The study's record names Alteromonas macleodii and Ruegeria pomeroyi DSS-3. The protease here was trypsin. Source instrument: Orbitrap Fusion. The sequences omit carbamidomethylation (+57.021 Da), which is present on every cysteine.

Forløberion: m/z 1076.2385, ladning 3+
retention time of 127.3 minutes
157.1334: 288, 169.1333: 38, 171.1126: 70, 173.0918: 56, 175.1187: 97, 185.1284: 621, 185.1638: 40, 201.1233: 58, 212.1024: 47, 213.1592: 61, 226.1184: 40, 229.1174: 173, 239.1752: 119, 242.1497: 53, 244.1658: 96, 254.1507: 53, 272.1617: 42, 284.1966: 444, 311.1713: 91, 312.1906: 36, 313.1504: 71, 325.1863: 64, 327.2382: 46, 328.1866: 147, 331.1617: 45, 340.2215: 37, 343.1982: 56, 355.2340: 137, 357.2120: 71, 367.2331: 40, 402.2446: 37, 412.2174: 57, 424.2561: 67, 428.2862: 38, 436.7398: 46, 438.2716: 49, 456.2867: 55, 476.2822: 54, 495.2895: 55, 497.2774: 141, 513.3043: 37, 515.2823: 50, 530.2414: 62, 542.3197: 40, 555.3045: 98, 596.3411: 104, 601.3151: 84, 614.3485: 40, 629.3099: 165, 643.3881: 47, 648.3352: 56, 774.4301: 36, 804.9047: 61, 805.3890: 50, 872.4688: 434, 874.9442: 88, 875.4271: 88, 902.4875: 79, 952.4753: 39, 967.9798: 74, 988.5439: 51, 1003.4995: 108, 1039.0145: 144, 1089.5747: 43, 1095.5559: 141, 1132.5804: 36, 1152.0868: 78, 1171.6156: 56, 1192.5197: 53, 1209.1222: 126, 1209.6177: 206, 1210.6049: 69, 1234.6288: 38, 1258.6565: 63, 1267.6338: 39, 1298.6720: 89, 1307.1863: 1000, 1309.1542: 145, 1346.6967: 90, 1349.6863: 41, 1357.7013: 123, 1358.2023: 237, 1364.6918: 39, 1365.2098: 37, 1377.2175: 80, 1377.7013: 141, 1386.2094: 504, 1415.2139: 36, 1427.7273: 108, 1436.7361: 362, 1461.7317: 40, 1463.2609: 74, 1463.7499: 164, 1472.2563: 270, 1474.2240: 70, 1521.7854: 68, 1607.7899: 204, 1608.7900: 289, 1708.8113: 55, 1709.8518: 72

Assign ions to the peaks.
175.1187 is y1, 402.2446 is y4, 643.3881 is y7, 774.4301 is y8, 902.4875 is y9, 1132.5804 is y11, 1346.6967 is y13, 1461.7317 is y14, 874.9442 is y16(2+), 967.9798 is y18(2+), 1003.4995 is y19(2+), 1039.0145 is y20(2+), 1095.5559 is y21(2+), 1152.0868 is y22(2+), 1209.1222 is y23(2+), 1258.6565 is y24(2+), 1307.1863 is y25(2+), 1357.7013 is y26(2+), 1386.2094 is y27(2+), 1436.7361 is y28(2+), 1472.2563 is y29(2+), 1521.7854 is y30(2+), 185.1284 is b2, 284.1966 is b3, 355.2340 is b4, 456.2867 is b5, 513.3043 is b6, 614.3485 is b7, 1298.6720 is y25-NH3(2+), 1377.2175 is y27-H2O(2+), 1377.7013 is y27-NH3(2+), 1427.7273 is y28-H2O(2+), 1463.2609 is y29-H2O(2+), 1463.7499 is y29-NH3(2+), 438.2716 is b5-H2O, 495.2895 is b6-H2O, 596.3411 is b7-H2O, 988.5439 is b20-H2O(2+), 1089.5747 is b22-H2O(2+), 157.1334 is a2, 327.2382 is a4, 428.2862 is a5, 171.1126 is internal VA, 173.0918 is internal AT, 185.1638 is internal LV-CO, 213.1592 is internal LV, 242.1497 is internal GAL, 254.1507 is internal VAT-H2O, 272.1617 is internal VAT, 311.1713 is internal PVN, 331.1617 is internal ATGT, 412.2174 is internal TPVN, 424.2561 is internal PVNL, 1209.6177 is y23(2+) M+1, 1358.2023 is y26(2+) M+1

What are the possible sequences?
{"ALVATGTPVNLLAAGEMRDLTTEQMGALGVAR": 0.99}
Looks chimeric with: VEVITPEEYTGGIIGDLTSR/2 at m/z 1075.05, with 229.1174 is b2, 328.1866 is b3, 476.2822 is y4, 542.3197 is b5, 648.3352 is y6, 1607.7899 is y15